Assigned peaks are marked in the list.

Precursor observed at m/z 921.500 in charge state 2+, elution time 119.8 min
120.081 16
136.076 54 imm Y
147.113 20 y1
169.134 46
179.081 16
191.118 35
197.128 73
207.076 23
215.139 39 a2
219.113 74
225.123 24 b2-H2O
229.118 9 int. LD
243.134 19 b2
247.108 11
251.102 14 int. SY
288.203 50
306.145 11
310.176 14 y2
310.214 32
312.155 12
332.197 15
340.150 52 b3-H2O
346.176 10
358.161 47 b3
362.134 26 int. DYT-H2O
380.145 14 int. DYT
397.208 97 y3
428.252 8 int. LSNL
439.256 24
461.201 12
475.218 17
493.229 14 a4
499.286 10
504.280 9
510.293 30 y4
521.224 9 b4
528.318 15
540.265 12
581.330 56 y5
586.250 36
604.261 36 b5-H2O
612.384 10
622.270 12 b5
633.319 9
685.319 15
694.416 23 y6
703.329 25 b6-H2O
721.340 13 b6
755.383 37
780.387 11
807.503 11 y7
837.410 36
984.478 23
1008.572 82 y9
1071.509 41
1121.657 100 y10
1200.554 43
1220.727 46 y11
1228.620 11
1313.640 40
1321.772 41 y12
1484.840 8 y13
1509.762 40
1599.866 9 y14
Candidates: {"ELDYTVLSNLIAISYK": 0.99}
Modified residues: none
Elemental formula: C85H136N18O27
Matched intensity: 52%
Backbone bonds with an ion: 13 of 15
Neutral mass: 1840.985 Da
Order taken from the database: E1-L2, S8-N9

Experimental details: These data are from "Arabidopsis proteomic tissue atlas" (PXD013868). The biological material was derived from Arabidopsis thaliana. Experimental condition: strain: Columbia-0; genotype: wild type. Proteolysis was carried out with trypsin. How were the spectra acquired? On Q Exactive HF, using HCD.